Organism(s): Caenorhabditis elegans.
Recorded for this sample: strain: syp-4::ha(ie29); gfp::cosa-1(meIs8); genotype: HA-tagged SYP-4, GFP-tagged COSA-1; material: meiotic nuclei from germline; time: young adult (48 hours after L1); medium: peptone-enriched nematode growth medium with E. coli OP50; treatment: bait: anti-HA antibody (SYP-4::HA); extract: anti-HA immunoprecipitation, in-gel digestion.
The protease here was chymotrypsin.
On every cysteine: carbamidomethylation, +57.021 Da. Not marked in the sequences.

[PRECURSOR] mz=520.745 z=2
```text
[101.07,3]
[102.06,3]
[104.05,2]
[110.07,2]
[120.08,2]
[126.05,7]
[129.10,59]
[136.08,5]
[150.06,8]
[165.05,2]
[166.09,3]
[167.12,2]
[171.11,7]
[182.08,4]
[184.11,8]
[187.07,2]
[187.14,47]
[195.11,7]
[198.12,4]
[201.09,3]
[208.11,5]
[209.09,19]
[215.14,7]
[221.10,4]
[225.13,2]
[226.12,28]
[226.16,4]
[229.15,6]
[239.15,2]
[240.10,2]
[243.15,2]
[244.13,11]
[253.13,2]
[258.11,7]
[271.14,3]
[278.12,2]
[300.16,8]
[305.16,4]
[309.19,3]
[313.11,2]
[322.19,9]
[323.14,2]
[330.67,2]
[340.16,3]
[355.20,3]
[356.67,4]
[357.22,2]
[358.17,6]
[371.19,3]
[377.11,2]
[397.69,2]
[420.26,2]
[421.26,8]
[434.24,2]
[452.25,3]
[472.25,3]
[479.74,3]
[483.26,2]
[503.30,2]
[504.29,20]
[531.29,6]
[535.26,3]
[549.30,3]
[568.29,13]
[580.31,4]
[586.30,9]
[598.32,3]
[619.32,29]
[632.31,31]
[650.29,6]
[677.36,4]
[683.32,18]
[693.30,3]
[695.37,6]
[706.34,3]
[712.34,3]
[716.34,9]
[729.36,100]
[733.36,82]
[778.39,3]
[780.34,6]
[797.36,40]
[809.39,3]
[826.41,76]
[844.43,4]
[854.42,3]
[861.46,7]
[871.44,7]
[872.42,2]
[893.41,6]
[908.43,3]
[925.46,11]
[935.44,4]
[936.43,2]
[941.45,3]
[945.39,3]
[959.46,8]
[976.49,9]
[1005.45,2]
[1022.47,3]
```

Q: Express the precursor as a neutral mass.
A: That works out to 1039.475 Da: (m/z − 1.00728) × 2.

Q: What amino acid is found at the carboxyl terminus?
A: Phenylalanine (F).

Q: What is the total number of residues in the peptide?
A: Its length is 8 residues.

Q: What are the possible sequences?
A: DKNDM[Oxidation]VRF
Estimated confidence: 99%
Competing matches: -

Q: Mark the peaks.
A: 166.09 y1, 322.19 y2, 421.26 y3, 568.29 y4, 683.32 y5, 797.36 y6, 925.46 y7, 244.13 b2, 358.17 b3, 305.16 y2-NH3, 504.29 y4-CH4SO, 619.32 y5-CH4SO, 733.36 y6-CH4SO, 780.34 y6-NH3, 861.46 y7-CH4SO, 908.43 y7-NH3, 226.12 b2-H2O, 340.16 b3-H2O, 104.05 M immonium, 120.08 F immonium

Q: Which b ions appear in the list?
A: b2 and b3.

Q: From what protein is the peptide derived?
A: Kynurenine--oxoglutarate transaminase (nkat-3, Q8MP09), residues 240 to 247.